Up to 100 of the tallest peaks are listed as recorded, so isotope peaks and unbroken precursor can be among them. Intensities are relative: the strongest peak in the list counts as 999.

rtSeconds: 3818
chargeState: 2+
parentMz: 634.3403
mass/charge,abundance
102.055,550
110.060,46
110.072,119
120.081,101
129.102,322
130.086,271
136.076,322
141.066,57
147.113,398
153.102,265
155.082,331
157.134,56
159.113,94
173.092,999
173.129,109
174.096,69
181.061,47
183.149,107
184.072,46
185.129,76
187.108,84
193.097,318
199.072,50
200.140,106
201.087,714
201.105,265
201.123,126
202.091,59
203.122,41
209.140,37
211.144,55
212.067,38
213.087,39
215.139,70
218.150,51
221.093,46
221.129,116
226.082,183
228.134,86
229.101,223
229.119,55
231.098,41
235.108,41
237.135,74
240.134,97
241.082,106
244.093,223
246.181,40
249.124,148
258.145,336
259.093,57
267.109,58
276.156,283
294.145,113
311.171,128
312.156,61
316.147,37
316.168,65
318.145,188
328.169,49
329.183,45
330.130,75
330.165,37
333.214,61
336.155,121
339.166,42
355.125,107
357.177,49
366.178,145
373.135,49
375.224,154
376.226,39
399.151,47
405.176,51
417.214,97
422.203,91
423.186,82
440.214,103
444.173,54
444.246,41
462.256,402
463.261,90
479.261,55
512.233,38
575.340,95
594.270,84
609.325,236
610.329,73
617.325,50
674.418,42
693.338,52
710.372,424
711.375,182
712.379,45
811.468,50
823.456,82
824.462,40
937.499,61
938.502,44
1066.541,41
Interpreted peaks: 102.055 = immonium E | 110.072 = immonium H | 129.102 = y1-H2O | 130.086 = y1-NH3 | 147.113 = y1 | 201.105 = a2 | 229.101 = b2 | 246.181 = y2 | 328.169 = b3 | 333.214 = y3 | 444.246 = y4-H2O | 462.256 = y4 | 463.261 = y4 iso1 | 575.340 = y5 | 594.270 = b5 | 693.338 = b6 | 811.468 = y7
Possible sequences: {"PMVEHVLESVK": 0.99}
Mods: none | Molecular formula: C56H94N14O17S | Theoretical neutral mass: 1266.6642 Da | Intensity explained: 24% | Backbone bonds with an ion: 9 of 10 | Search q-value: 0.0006 | Residues whose order the peaks leave open: P1-M2

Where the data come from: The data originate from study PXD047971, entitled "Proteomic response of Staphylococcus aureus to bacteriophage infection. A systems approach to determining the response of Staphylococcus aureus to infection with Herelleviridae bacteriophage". The sample material stems from Staphylococcus aureus. Sample conditions: strain: SA191REV (sequence type 239); material: cells; medium: LB. Cleaved with trypsin. The instrument was Q Exactive HF.